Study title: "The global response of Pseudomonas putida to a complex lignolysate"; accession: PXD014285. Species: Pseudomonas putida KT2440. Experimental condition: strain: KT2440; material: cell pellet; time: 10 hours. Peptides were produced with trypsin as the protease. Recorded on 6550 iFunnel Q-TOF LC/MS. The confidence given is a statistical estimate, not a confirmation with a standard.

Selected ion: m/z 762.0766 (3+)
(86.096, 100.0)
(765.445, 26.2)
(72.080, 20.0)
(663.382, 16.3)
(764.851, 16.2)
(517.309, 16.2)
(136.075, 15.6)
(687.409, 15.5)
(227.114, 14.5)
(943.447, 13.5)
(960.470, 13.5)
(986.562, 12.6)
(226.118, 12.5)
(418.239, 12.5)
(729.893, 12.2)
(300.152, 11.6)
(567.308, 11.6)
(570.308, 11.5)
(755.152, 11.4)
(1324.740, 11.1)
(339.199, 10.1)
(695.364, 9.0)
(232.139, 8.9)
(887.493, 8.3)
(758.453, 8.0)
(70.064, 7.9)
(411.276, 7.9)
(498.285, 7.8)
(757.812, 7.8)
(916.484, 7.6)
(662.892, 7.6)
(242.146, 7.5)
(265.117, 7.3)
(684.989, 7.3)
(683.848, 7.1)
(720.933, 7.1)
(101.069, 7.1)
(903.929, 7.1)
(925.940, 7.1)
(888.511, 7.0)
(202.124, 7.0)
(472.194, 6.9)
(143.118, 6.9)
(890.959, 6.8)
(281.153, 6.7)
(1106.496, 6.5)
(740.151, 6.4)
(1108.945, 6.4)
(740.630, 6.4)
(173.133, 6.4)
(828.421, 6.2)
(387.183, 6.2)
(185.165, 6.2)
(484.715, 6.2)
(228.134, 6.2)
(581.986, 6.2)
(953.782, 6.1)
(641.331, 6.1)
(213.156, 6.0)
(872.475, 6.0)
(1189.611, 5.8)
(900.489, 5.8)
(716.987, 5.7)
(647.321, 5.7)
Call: YEVNNNLLPQLVEAGLVVSGR, good, 85%
Elemental formula: C101H166N28O32
Precursor mass error: -6.3 ppm
Explained intensity: 49%
Cleavages seen: 8 of 20
Order not shown by the fragments: Y1-L8, P9-L11, G15-L16, V18-S19, G20-R21
Fragment ions:
  232.139 y2
  418.239 y4
  517.309 y5
  687.409 y7
  758.453 y8
  887.493 y9
  986.562 y10
  1324.740 y13
  662.892 y13++
  960.470 b8
  943.447 b8-NH3
  265.117 a2
  226.118 int PQ
  228.134 int NL
  300.152 int VEA
  339.199 int LPQ
  567.308 int PQLVE
  70.064 imm. P
  72.080 imm. V
  86.096 imm. L/I
  136.075 imm. Y